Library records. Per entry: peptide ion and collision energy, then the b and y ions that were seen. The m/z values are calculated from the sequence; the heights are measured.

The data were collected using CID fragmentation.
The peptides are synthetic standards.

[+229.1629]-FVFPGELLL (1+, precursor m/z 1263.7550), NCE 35
377.239 9 b1, 476.307 36 b2, 544.334 2 y5, 623.375 100 b3,
641.387 24 y6, 720.428 3 b4, 777.450 9 b5, 788.455 19 y7,
887.524 1 y8, 906.492 85 b6, 1019.576 95 b7, 1132.660 100 b8

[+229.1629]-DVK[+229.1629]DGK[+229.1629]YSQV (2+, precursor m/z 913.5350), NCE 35
345.197 6 b1, 444.266 2 b2, 455.763 2 y6²⁺, 665.919 18 b6²⁺,
691.906 8 y8²⁺, 741.440 100 y9²⁺, 747.450 16 b7²⁺, 790.966 10 b8²⁺,
801.523 14 b3, 853.498 2 y5, 854.995 45 b9²⁺, 916.550 10 b4,
1025.547 6 y7, 1382.804 4 y8, 1481.873 4 y9

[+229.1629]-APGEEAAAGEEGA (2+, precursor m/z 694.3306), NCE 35
276.119 11 y3, 301.207 28 b1, 405.162 3 y4, 455.282 3 b3,
462.183 35 y5, 533.220 31 y6, 584.324 9 b4, 604.257 25 y7,
675.294 9 y8, 713.367 11 b5, 784.404 29 b6, 804.337 5 y9,
855.441 65 b7, 926.478 100 b8, 933.380 2 y10, 983.500 21 b9,
1087.454 34 y12, 1112.542 38 b10

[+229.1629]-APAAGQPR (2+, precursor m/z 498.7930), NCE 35
175.119 5 y1, 229.130 3 y4²⁺, 272.172 9 y2, 300.167 2 y6²⁺,
301.207 40 b1, 348.693 3 y7²⁺, 398.260 2 b2, 400.230 3 y3,
457.252 5 y4, 469.297 22 b3, 528.289 3 y5, 540.334 9 b4,
597.356 6 b5, 599.326 3 y6, 696.379 100 y7, 725.414 35 b6,
822.467 3 b7

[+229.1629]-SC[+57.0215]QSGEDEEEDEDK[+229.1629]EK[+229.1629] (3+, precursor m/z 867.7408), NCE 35
317.202 3 b1, 376.276 19 y1, 431.792 100 y3²⁺, 477.233 6 b2,
489.305 15 y4²⁺, 505.318 8 y2, 553.827 89 y5²⁺, 605.291 8 b3,
611.340 18 y6²⁺, 675.861 19 y7²⁺, 692.323 12 b4, 740.383 18 y8²⁺,
749.345 9 b5, 804.904 69 y9²⁺, 862.576 4 y3, 878.388 18 b6,
926.939 5 y11²⁺, 955.449 16 y12²⁺, 977.603 4 y4, 993.414 47 b7,
998.965 20 y13²⁺, 1048.952 6 b14²⁺, 1062.995 7 y14²⁺, 1106.646 7 y5,
1113.473 38 b15²⁺, 1122.457 24 b8, 1143.010 20 y15²⁺, 1221.673 36 y6,
1251.500 14 b9, 1350.715 4 y7, 1380.542 11 b10, 1495.569 43 b11,
1608.801 3 y9, 1624.612 3 b12, 1723.827 4 y10, 1739.639 34 b13

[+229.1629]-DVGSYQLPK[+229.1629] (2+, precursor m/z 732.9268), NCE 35
345.197 25 b1, 357.739 1 y4²⁺, 376.276 27 y1, 439.271 1 y5²⁺,
444.266 17 b2, 473.328 100 y2, 482.787 2 y6²⁺, 501.287 24 b3,
511.298 2 y7²⁺, 560.832 12 y8²⁺, 586.413 21 y3, 588.319 16 b4,
714.471 46 y4, 751.382 13 b5, 877.534 19 y5, 879.441 53 b6,
964.567 60 y6, 992.525 62 b7, 1021.588 39 y7, 1089.578 3 b8,
1120.656 13 y8

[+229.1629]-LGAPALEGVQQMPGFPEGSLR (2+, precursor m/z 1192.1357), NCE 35
343.254 4 b1, 400.276 18 b2, 432.257 12 y4, 471.313 32 b3,
568.366 2 b4, 639.403 19 b5, 658.352 32 y6, 751.875 2 y14²⁺,
752.487 11 b6, 805.420 10 y7, 816.396 2 y15²⁺, 862.442 5 y8,
881.529 35 b7, 938.551 14 b8, 956.983 6 y18²⁺, 959.495 100 y9,
992.501 3 y19²⁺, 1037.619 23 b9, 1090.535 22 y10, 1165.678 25 b10,
1218.594 11 y11, 1293.736 29 b11, 1346.652 19 y12, 1424.777 47 b12,
1445.721 9 y13, 1502.742 47 y14, 1578.851 4 b14, 1631.785 15 y15,
1725.920 16 b15, 1744.869 9 y16, 1815.906 2 y17, 1912.959 42 y18,
1952.015 6 b17, 1983.996 3 y19

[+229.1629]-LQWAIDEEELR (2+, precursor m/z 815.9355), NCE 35
288.203 28 y2, 343.254 17 b1, 417.246 12 y3, 471.313 32 b2,
546.288 20 y4, 657.392 30 b3, 675.331 98 y5, 728.429 30 b4,
790.358 14 y6, 841.513 24 b5, 903.442 12 y7, 956.540 100 b6,
974.479 25 y8, 1085.583 24 b7, 1160.558 34 y9, 1214.625 19 b8,
1288.617 21 y10, 1343.668 50 b9, 1456.752 9 b10

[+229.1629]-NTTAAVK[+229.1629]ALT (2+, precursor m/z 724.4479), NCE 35
344.213 7 b1, 445.261 5 b2, 502.321 2 y8²⁺, 546.308 6 b3,
572.858 43 b7²⁺, 608.377 52 b8²⁺, 617.346 7 b4, 661.445 11 y4,
664.919 100 b9²⁺, 688.383 11 b5, 760.513 6 y5, 787.451 9 b6,
831.550 9 y6, 902.587 7 y7, 1003.635 9 y8, 1104.683 7 y9

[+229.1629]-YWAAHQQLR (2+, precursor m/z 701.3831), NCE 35
272.664 1 y4²⁺, 288.203 6 y2, 376.712 11 y6²⁺, 393.234 55 b1,
416.262 11 y3, 429.727 8 b5²⁺, 493.756 23 b6²⁺, 505.270 7 y8²⁺,
544.320 23 y4, 557.785 69 b7²⁺, 579.313 42 b2, 614.327 39 b8²⁺,
650.350 46 b3, 681.379 42 y5, 721.387 45 b4, 752.416 35 y6,
823.453 59 y7, 858.446 24 b5, 986.505 17 b6, 1009.533 100 y8,
1114.563 12 b7, 1227.647 30 b8

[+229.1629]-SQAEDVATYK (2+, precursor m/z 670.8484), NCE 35
310.176 19 y2, 317.202 2 b1, 411.224 24 y3, 413.203 2 y7²⁺,
445.261 7 b2, 482.261 9 y4, 512.751 3 y9²⁺, 516.298 11 b3,
581.329 55 y5, 645.341 11 b4, 696.356 6 y6, 760.367 100 b5,
825.399 1 y7, 859.436 28 b6, 896.436 3 y8, 930.473 40 b7,
1024.495 2 y9, 1031.521 34 b8, 1194.584 8 b9

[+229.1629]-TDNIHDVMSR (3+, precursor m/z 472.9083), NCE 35
175.119 3 y1, 262.151 3 y2, 304.147 1 y5²⁺, 331.218 2 b1,
372.677 97 y6²⁺, 393.191 19 y3, 405.719 49 b5²⁺, 429.219 13 y7²⁺,
446.245 34 b2, 463.232 100 b6²⁺, 486.240 21 y8²⁺, 492.260 42 y4,
512.767 21 b7²⁺, 543.753 2 y9²⁺, 560.288 37 b3, 578.287 6 b8²⁺,
607.287 83 y5, 621.803 1 b9²⁺, 673.372 87 b4, 744.346 19 y6